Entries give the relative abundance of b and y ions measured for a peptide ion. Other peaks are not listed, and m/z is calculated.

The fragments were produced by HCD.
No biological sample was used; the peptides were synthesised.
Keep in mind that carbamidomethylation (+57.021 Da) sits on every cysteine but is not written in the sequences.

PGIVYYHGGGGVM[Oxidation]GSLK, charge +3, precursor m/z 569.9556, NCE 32
productMz: 878.440 intensity: 100 id: y10
productMz: 805.903 intensity: 99 id: y16^2
productMz: 155.081 intensity: 97 id: b2
productMz: 508.253 intensity: 71 id: y11^2
productMz: 720.851 intensity: 64 id: y14^2
productMz: 268.166 intensity: 63 id: b3
productMz: 671.316 intensity: 45 id: y13^2
productMz: 147.113 intensity: 38 id: y1
productMz: 777.393 intensity: 30 id: y15^2
productMz: 415.713 intensity: 29 id: b7^2
productMz: 1015.499 intensity: 25 id: y11
productMz: 821.419 intensity: 22 id: y9
productMz: 367.234 intensity: 21 id: b4
productMz: 589.785 intensity: 20 id: y12^2
productMz: 693.361 intensity: 18 id: b6
productMz: 530.297 intensity: 16 id: b5
productMz: 260.197 intensity: 14 id: y2
productMz: 551.286 intensity: 12 id: y5
productMz: 764.397 intensity: 12 id: y8
productMz: 1178.562 intensity: 12 id: y12
productMz: 444.224 intensity: 11 id: b8^2
productMz: 404.250 intensity: 8 id: y4
productMz: 579.291 intensity: 5 id: b12^2
productMz: 707.376 intensity: 5 id: y7
productMz: 347.229 intensity: 4 id: y3
productMz: 501.246 intensity: 4 id: b10^2
productMz: 652.808 intensity: 4 id: b13^2
productMz: 830.420 intensity: 4 id: b7
productMz: 529.756 intensity: 3 id: b11^2
productMz: 724.835 intensity: 3 id: b15^2

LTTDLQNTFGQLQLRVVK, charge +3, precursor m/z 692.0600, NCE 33
productMz: 930.521 intensity: 100 id: y16^2
productMz: 215.139 intensity: 67 id: b2
productMz: 1040.657 intensity: 64 id: y9
productMz: 765.941 intensity: 56 id: y13^2
productMz: 701.912 intensity: 53 id: y12^2
productMz: 822.483 intensity: 48 id: y14^2
productMz: 1187.726 intensity: 44 id: y10
productMz: 879.997 intensity: 42 id: y15^2
productMz: 742.493 intensity: 37 id: y6
productMz: 855.577 intensity: 32 id: y7
productMz: 981.044 intensity: 32 id: y17^2
productMz: 147.113 intensity: 31 id: y1
productMz: 614.435 intensity: 25 id: y5
productMz: 1402.817 intensity: 25 id: y12
productMz: 501.351 intensity: 23 id: y4
productMz: 1288.774 intensity: 23 id: y11
productMz: 594.367 intensity: 22 id: y10^2
productMz: 644.890 intensity: 21 id: y11^2
productMz: 246.181 intensity: 20 id: y2
productMz: 431.214 intensity: 18 id: b4
productMz: 520.832 intensity: 11 id: y9^2
productMz: 983.636 intensity: 11 id: y8
productMz: 345.250 intensity: 8 id: y3
productMz: 1530.875 intensity: 5 id: y13
productMz: 544.298 intensity: 4 id: b5
productMz: 173.128 intensity: 3 id: y3^2

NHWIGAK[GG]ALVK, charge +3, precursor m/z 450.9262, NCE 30
productMz: 147.113 intensity: 100 id: y1
productMz: 252.109 intensity: 87 id: b2
productMz: 430.302 intensity: 73 id: y4
productMz: 438.188 intensity: 69 id: b3
productMz: 246.181 intensity: 47 id: y2
productMz: 679.331 intensity: 37 id: b6
productMz: 608.294 intensity: 35 id: b5
productMz: 743.477 intensity: 34 id: y6
productMz: 551.273 intensity: 28 id: b4
productMz: 359.265 intensity: 25 id: y3
productMz: 800.499 intensity: 25 id: y7
productMz: 618.864 intensity: 22 id: y10^2
productMz: 372.242 intensity: 20 id: y6^2
productMz: 672.440 intensity: 18 id: y5

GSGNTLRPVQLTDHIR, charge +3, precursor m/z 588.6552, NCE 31
productMz: 810.452 intensity: 100 id: y14^2
productMz: 724.920 intensity: 80 id: y12^2
productMz: 674.396 intensity: 66 id: y11^2
productMz: 641.337 intensity: 56 id: y5
productMz: 425.262 intensity: 53 id: y3
productMz: 754.421 intensity: 51 id: y6
productMz: 781.942 intensity: 40 id: y13^2
productMz: 617.854 intensity: 35 id: y10^2
productMz: 540.289 intensity: 31 id: y4
productMz: 145.061 intensity: 29 id: b2
productMz: 175.119 intensity: 22 id: y1
productMz: 882.479 intensity: 20 id: y7
productMz: 1078.600 intensity: 16 id: y9
productMz: 377.714 intensity: 12 id: y6^2
productMz: 321.172 intensity: 7 id: y5^2
productMz: 441.743 intensity: 7 id: y7^2
productMz: 686.358 intensity: 7 id: b7
productMz: 1010.538 intensity: 5 id: b10
productMz: 288.203 intensity: 4 id: y2
productMz: 316.125 intensity: 4 id: b4
productMz: 505.773 intensity: 4 id: b10^2